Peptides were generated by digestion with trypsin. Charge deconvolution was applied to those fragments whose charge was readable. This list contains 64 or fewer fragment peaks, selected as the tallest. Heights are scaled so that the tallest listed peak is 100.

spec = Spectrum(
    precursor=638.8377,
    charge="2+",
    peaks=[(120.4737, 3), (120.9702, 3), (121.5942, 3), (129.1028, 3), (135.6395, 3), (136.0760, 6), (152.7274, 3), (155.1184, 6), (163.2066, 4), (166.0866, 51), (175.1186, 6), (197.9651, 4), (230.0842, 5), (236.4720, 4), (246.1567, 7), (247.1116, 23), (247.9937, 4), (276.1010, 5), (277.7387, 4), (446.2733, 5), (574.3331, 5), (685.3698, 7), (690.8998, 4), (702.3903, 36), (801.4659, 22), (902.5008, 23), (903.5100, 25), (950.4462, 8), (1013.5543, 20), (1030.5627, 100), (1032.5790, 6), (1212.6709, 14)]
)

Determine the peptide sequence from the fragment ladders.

The precursor sits at m/z 638.8377 with charge 2+, so the neutral mass is 1275.661 Da.

Reading the y ions from the C-terminus, with water plus a proton (19.018) as the start:
y1 175.1186: +156.1008 = R
y2 246.1567: +71.0381 = A
y4 446.2733: +200.1166 = perhaps L/I + S, or T + V (order unknown)
y5 574.3331: +128.0598 = Q
y6 702.3903: +128.0572 = Q
y7 801.4659: +99.0756 = V
y8 902.5008: +101.0349 = T
y9 1030.5627: +128.0619 = Q
Whole peptide (MH+) minus the last y ion: 246.11 = perhaps M(+15.99) + V (order unknown)

So far the sequence reads (246.11 Da)QTVQQ(200.1166 Da)AR, with masses in place of the unread parts.

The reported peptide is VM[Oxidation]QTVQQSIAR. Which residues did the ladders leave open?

- VM[Oxidation]: calculated 246.104, observed 246.11
- SI: calculated 200.116, observed 200.1166
The whole peptide comes to 1275.661 Da, against 1275.661 measured.

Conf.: secure, 99%
Assignments: 175.1186 is y1; 246.1567 is y2; 247.1116 is b2; 276.1010 is M[Oxidation]Q internal; 446.2733 is y4; 574.3331 is y5; 685.3698 is y6-NH3; 702.3903 is y6; 801.4659 is y7; 902.5008 is y8; 903.5100 is y8 M+1; 1030.5627 is y9